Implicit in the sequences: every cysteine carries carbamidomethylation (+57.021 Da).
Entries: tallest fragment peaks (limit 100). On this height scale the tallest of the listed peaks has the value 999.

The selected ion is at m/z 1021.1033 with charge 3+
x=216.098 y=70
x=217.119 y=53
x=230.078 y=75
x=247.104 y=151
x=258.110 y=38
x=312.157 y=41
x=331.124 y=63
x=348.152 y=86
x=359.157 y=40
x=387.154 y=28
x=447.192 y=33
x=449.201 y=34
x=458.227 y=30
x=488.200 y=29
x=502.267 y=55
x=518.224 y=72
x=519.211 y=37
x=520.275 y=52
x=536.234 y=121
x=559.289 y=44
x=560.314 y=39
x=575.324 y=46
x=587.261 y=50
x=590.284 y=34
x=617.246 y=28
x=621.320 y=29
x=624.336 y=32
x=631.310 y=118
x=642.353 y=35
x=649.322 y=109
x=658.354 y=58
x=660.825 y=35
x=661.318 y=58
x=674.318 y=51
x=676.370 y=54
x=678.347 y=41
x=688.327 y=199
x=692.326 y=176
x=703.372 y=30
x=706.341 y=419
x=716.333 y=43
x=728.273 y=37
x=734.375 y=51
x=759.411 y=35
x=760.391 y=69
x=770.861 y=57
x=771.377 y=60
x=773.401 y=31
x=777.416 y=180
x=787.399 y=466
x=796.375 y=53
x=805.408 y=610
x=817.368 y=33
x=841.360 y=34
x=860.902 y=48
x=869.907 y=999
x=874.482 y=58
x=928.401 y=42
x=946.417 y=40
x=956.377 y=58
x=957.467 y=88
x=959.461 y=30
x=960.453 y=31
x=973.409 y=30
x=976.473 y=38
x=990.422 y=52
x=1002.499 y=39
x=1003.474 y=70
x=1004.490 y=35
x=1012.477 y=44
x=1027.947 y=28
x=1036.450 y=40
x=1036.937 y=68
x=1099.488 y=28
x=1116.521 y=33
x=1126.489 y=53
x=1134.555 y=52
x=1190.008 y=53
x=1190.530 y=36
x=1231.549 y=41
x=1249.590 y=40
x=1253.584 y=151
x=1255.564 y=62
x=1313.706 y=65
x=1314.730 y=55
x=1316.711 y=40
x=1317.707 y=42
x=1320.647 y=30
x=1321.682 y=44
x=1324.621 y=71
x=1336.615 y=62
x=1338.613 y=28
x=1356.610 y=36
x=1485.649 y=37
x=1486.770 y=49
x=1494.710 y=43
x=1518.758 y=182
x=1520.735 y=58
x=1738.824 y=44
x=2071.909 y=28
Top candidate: none found

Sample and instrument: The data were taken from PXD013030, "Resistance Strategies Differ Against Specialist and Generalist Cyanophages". Recorded for this sample: organism: Synechococcus; treatment: cyanophage infection. Protein digestion was performed with trypsin. The fragmentation method was HCD, and the measurements were made on Q Exactive.